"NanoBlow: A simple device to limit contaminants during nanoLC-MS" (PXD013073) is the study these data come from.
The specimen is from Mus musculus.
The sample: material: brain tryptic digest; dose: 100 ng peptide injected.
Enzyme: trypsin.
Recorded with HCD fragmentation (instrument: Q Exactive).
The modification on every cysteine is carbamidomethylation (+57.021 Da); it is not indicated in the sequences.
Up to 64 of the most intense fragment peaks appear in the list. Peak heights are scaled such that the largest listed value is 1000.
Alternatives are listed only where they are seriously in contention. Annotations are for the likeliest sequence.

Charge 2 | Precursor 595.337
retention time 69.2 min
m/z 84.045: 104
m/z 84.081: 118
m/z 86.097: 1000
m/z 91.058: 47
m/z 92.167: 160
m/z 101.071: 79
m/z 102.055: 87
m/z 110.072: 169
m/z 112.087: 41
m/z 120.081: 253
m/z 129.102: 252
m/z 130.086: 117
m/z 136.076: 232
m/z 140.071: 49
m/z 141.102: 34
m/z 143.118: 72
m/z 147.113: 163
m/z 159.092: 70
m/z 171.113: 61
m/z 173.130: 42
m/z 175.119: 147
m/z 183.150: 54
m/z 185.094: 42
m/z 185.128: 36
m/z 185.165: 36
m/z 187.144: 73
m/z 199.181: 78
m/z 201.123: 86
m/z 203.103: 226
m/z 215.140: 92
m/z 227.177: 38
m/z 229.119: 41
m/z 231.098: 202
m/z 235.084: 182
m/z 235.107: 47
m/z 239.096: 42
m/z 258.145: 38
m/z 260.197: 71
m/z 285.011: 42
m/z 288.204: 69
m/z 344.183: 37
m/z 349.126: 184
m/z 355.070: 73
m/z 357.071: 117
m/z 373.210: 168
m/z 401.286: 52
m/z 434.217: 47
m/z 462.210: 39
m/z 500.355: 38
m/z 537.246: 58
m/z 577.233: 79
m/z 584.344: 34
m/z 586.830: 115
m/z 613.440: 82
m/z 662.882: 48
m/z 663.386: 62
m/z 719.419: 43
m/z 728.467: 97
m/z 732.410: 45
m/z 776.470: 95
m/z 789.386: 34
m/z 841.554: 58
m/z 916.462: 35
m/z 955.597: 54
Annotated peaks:
86.097: imm. L/I
110.072: imm. H
112.087: imm. R-NH3
175.119: y1
235.084: b2
288.204: y2
349.126: b3
401.286: y3
434.217: a4
462.210: b4
500.355: y4
577.233: b5
586.830: precursor-NH3++
613.440: y5
728.467: y6
789.386: b7
841.554: y7
955.597: y8
Sequence: HN(-nh3)NLDLVIIR 70%